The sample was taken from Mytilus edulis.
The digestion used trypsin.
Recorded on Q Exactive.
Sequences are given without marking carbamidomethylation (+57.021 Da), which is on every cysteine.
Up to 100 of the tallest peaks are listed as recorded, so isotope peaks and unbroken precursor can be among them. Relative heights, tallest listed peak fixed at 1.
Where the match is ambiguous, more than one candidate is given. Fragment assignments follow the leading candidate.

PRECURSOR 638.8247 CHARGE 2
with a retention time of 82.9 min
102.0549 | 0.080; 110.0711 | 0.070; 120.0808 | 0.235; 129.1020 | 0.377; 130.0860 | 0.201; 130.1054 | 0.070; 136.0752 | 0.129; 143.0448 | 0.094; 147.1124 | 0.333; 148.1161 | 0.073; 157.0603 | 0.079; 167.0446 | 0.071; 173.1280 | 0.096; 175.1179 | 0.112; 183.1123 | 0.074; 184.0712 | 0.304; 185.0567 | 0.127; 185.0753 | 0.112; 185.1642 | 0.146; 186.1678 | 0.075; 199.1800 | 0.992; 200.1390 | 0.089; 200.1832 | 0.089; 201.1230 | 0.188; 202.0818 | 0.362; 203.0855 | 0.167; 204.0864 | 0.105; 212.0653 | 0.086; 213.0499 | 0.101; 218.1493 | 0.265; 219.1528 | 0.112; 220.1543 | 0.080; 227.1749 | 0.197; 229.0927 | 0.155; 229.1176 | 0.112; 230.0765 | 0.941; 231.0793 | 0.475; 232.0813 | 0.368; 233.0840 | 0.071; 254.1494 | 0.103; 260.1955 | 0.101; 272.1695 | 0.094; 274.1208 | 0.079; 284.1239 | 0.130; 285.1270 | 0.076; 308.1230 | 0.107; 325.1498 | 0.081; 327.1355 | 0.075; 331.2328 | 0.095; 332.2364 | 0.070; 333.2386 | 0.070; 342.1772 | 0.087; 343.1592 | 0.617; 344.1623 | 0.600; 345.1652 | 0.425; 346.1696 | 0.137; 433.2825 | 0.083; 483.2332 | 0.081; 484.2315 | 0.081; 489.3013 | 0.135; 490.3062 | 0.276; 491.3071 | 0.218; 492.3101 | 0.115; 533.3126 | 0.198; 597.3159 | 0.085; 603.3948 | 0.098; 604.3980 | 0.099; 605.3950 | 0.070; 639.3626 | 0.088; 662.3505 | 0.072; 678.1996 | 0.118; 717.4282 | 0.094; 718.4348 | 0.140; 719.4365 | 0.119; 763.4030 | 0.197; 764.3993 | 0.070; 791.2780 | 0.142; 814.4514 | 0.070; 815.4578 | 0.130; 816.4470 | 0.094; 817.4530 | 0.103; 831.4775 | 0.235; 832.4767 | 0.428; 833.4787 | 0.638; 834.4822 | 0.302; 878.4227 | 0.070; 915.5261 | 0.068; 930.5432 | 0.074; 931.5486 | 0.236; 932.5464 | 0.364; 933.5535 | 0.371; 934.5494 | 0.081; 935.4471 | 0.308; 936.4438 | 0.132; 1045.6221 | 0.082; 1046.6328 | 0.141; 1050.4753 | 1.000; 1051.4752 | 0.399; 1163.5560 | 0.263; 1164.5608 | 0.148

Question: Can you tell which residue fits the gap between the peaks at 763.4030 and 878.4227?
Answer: The distance between the peaks is 115.0197, which fits the residue mass of aspartate (D), 115.0269.

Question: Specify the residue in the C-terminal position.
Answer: Lysine, symbol K.

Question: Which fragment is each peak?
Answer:
147.1124	y1 +K
260.1955	y2 +I
533.3126	y4 +CL
662.3505	y5 +E
763.4030	y6 +T
878.4227	y7 +D
935.4471	y8 +G
1050.4753	y9 +D
1163.5560	y10 +L
227.1749	b2 +IL
129.1020	y1-H2O
130.0860	y1-NH3
199.1800	a2
102.0549	Imm-E
130.1054	y1-H2O M+1
148.1161	y1 M+1
200.1832	a2 M+1
764.3993	y6 M+1
936.4438	y8 M+1
1051.4752	y9 M+1
1164.5608	y10 M+1

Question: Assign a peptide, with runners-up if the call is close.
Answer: ILDGDTECLIK - 0.99

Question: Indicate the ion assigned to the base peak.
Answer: The ion at m/z 1050.4753 is y9, corresponding to the last 9 residues (DGDTECLIK), charge 1+.

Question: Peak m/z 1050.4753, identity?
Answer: The identity of the m/z 1050.4753 peak is y9: the last 9 residues (DGDTECLIK), charge 1+.

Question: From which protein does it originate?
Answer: TGFBI (MEDL_44602, A0A8S3TED8), residues 387 to 397.

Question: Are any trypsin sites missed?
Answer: There are none.